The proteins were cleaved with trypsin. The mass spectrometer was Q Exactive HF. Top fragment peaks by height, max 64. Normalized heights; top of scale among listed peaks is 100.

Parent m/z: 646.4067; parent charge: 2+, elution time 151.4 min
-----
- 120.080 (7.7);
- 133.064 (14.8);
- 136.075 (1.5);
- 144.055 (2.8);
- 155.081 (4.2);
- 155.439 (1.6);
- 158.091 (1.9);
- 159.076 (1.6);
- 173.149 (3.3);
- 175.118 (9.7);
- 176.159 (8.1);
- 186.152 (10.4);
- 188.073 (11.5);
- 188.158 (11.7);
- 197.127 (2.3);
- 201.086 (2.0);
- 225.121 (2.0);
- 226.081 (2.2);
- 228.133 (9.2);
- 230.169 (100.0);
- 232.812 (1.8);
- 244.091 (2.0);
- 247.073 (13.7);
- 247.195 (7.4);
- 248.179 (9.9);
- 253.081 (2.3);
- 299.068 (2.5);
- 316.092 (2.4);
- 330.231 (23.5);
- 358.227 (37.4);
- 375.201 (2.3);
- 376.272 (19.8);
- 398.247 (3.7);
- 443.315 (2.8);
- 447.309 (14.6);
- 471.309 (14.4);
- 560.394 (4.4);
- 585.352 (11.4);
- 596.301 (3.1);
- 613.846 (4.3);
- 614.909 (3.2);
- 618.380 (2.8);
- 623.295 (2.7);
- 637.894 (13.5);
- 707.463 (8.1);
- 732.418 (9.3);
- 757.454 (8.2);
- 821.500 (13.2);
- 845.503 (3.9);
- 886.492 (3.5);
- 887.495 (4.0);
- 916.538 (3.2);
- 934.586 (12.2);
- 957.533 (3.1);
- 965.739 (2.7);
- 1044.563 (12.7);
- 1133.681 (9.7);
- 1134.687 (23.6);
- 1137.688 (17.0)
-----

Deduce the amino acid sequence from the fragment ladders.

Precursor (2+) at m/z 646.4067: neutral mass 1290.799 Da.

y series, read from the C-terminus, starting from water plus a proton (19.018):
y1 376.272: +357.254 = K(+229.16)
y2 447.309: +71.037 = A
y3 560.394: +113.085 = L/I
y4 707.463: +147.069 = F
y5 821.500: +114.037 = N
y6 934.586: +113.086 = L/I
What is left from the last y ion to MH+: 357.22 = Q with the terminal +229.16

b ladder from the N-terminus, baseline proton = 1.007:
b1 358.227: +357.220 = Q with the terminal +229.16
b2 471.309: +113.082 = L/I
b3 585.352: +114.043 = N
b4 732.418: +147.066 = F
b5 845.503: +113.085 = L/I
b6 916.538: +71.035 = A
From the last b ion to the whole peptide (MH+ - H2O): 357.26 = K(+229.16)

Matched peptide: [TMT6plex]-QLNFLAK[TMT6plex]. Calculated mass: 1290.807 Da. The masses do not tell L from I, so that choice is not read from the ladders.

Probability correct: 99%
Ions assigned:
120.08,imm F
230.17,intact tag
330.23,a1
358.23,b1
375.20,int. LNF
376.27,y1
443.32,a2
447.31,y2
471.31,b2
560.39,y3
585.35,b3
637.89,precursor-NH3^2+
707.46,y4
732.42,b4
821.50,y5
845.50,b5
916.54,b6
934.59,y6